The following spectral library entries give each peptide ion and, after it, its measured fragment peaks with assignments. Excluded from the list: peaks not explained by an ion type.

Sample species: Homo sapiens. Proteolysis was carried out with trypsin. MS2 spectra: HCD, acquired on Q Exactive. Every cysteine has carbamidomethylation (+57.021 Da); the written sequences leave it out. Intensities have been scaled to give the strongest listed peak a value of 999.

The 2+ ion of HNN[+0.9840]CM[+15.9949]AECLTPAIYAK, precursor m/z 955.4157
1658.716(159) = y14
1628.675(70) = b14-CH4SO
1594.723(172) = y14-CH4SO
1543.688(125) = y13
1529.603(229) = b13
1479.691(128) = y13-CH4SO
1465.617(212) = b13-CH4SO
1416.529(307) = b12
1352.534(202) = b12-CH4SO
1319.664(90) = y12-CH4SO
1248.441(638) = b10
1236.625(124) = y11
1230.432(361) = b10-H2O
1184.442(342) = b10-CH4SO
1165.586(121) = y10
1147.394(239) = b9
1083.394(126) = b9-CH4SO
1036.546(209) = y9
1034.310(127) = b8
946.902(145) = p-NH3++
946.412(101) = p-H2O++
923.414(899) = p-CH4SO++
876.518(93) = y8
874.278(179) = b7
810.279(70) = b7-CH4SO
763.431(237) = y7
708.770(119) = b12++
664.246(77) = b11-H2O++
662.385(999) = y6
624.724(339) = b10++
615.719(158) = b10-H2O++
527.163(69) = b4
516.281(83) = PAIYA internal
494.296(231) = y4
445.244(109) = PAIY internal
381.212(831) = y3
367.135(280) = b3
349.125(99) = b3-H2O
282.181(259) = PAI internal
270.144(87) = TPA internal
252.109(679) = b2
235.082(132) = b2-NH3
218.150(445) = y2
200.139(75) = y2-H2O
169.097(310) = PA internal
147.112(328) = y1
141.102(86) = PA-CO internal
136.075(164) = imm Y
130.086(175) = y1-NH3
129.102(266) = y1-H2O
110.071(507) = imm H
Probability: 99%

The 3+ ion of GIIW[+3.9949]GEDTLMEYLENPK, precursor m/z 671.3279
1538.698(51) = y13
1481.677(61) = y12
1237.610(55) = y10
1136.564(107) = y9
1023.478(684) = y8
989.492(64) = b9
971.485(95) = b9-H2O
892.438(800) = y7
876.409(138) = b8
874.429(149) = y7-H2O
858.395(176) = b8-H2O
763.396(999) = y6
600.334(578) = y5
487.250(505) = y4
470.223(65) = y4-NH3
469.239(137) = y4-H2O
424.153(86) = MEY internal
406.196(52) = EYL internal
358.207(417) = y3
357.176(79) = LEN internal
341.181(161) = y3-NH3
304.165(144) = IW[+3.9949] internal
293.112(52) = EY internal
284.196(112) = b3
277.154(65) = YL internal
261.090(209) = ME internal
249.159(108) = YL-CO internal
244.165(621) = y2
243.134(73) = LE internal
233.095(117) = ME-CO internal
226.154(108) = y2-H2O
187.071(52) = GE internal
171.112(269) = b2
147.113(137) = y1
143.118(503) = a2
136.075(545) = imm Y
130.086(53) = y1-NH3
129.102(111) = y1-H2O
104.053(478) = imm M
102.055(198) = imm E
Probability: 90%